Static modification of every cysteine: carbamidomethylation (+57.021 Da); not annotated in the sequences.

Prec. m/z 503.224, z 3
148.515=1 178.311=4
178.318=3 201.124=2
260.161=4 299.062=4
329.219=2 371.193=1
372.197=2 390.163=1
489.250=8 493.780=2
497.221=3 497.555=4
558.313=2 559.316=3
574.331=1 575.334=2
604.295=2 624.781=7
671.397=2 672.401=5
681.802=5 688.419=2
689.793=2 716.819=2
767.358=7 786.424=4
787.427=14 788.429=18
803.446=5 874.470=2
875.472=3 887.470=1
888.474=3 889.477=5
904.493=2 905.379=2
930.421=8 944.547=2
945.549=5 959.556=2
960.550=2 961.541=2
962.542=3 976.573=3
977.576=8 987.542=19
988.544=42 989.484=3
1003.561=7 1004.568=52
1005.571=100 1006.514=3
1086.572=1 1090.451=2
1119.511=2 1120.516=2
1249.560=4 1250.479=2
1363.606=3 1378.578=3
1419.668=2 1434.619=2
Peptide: ENELTYYCCKK (highly likely, 90%)
PTMs: only the fixed ones; Elemental formula: C64H98N16O22S2; Calculated monoisotopic mass: 1506.6483 Da; Explained intensity: 14%; Backbone bonds with an ion: 9 of 10; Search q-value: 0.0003; Protein: CD59 glycoprotein (CD59, P13987); Protein's organism: Homo sapiens; Observed mass: 1506.650 Da; Order not fixed by the main ion series: L4-T5
Fragment annotation: 390.163 (c3+), 497.221 (prec-H2O+++), 497.555 (prec-H2O+++ isotope), 604.295 (c5+), 624.781 (z9++), 681.802 (z10++), 689.793 (c10++), 767.358 (c6+), 905.379 (z6+), 930.421 (c7+), 1090.451 (c8+), 1119.511 (z8+), 1120.516 (z8+H+), 1249.560 (z9+H+), 1250.479 (c9+), 1363.606 (z10+H+), 1378.578 (c10+)

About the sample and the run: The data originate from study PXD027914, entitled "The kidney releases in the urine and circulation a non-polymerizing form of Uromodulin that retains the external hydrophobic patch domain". Species of origin: Homo sapiens. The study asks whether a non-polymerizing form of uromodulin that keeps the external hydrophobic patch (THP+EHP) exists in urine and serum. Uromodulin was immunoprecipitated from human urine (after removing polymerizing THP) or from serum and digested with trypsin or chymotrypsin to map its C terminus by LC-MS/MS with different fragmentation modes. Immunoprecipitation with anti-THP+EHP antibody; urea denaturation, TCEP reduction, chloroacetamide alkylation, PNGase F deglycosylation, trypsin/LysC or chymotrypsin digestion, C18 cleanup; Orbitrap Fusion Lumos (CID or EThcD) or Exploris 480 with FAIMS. The sample: method: Orbitrap Fusion Lumos, trypsin digest, EThcD. Proteins were subjected to digestion with trypsin. For these spectra the fragmentation method was EThcD.